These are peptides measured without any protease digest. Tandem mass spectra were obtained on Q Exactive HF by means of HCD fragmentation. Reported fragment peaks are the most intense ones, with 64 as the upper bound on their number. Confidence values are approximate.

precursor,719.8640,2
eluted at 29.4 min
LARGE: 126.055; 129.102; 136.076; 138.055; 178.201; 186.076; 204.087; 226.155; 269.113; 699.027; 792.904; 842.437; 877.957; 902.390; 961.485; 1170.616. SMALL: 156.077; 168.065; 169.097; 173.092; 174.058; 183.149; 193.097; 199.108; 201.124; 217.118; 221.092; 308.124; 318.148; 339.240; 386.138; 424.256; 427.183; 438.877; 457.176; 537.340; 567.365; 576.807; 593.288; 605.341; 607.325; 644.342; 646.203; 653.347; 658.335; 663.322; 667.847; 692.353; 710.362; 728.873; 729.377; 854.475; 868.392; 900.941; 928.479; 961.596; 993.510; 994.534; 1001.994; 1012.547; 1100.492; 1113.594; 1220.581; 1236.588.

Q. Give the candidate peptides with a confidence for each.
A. LPKPTPGYGTTGYS
Reliability: 99%
Not ruled out: none

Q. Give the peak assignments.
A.
136.076 imm Y
183.149 a2
269.113 y2
308.124 y3-18
339.240 b3
424.256 int(PKPT)
427.183 y4
537.340 b5
576.807 b12-18^2+
658.335 b13-18^2+
663.322 y13^2+
854.475 b8
902.390 y9
994.534 b10-18
1012.547 b10
1100.492 y11
1113.594 b11
1170.616 b12

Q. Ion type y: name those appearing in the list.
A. y2, y4, y9, y11 and y13.

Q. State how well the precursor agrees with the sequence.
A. The m/z calculates to 719.8643, so the error is -0.4 ppm.

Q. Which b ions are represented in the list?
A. b3, b5, b8, b10, b11 and b12.

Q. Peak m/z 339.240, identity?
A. m/z 339.240 is assigned as b3, that is, the first 3 residues (LPK), charge 1+.